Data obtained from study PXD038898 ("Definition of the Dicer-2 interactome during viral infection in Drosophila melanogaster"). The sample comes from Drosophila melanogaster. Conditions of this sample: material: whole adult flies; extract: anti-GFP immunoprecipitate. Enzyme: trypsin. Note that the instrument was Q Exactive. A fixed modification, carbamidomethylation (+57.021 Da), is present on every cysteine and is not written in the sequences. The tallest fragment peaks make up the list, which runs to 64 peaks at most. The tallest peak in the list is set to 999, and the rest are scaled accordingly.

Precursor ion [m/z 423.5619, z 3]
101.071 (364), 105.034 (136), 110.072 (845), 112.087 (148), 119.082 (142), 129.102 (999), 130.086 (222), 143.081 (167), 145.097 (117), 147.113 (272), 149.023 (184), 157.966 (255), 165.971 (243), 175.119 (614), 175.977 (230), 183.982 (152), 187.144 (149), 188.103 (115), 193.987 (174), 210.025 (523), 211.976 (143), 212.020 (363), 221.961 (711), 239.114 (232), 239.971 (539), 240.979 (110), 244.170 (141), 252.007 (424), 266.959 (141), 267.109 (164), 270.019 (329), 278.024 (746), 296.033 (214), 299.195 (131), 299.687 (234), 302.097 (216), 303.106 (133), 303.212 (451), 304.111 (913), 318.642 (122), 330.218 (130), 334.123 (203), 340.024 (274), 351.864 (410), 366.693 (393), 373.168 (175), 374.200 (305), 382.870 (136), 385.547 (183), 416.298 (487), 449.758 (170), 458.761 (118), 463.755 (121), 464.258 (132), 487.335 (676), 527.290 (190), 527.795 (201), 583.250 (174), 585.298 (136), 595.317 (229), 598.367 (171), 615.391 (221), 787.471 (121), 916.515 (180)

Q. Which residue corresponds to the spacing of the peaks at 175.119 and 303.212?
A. The step is 128.093; lysine (K) has residue mass 128.095 and matches it.

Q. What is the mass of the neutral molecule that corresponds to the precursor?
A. 1267.664 Da; that is (m/z − 1.00728) times 3.

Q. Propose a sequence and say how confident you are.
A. NTHETAQAIKR (confidence 99%)

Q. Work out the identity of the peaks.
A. 110.07 imm(H), 487.34 y4, 175.12 y1, 416.30 y3, 303.21 y2, 351.86 y9^3, 101.07 imm(Q), 299.69 y5-NH3^2, 615.39 y5, 527.80 y9^2 13C, 527.29 y9^2, 385.55 y10^3, 916.52 y8, 598.37 y5-NH3, 449.76 y8-H2O^2, 112.09 imm(R-NH3), 244.17 y4^2, 318.64 b6-H2O^2, 787.47 y7, 458.76 y8^2, 188.10 a2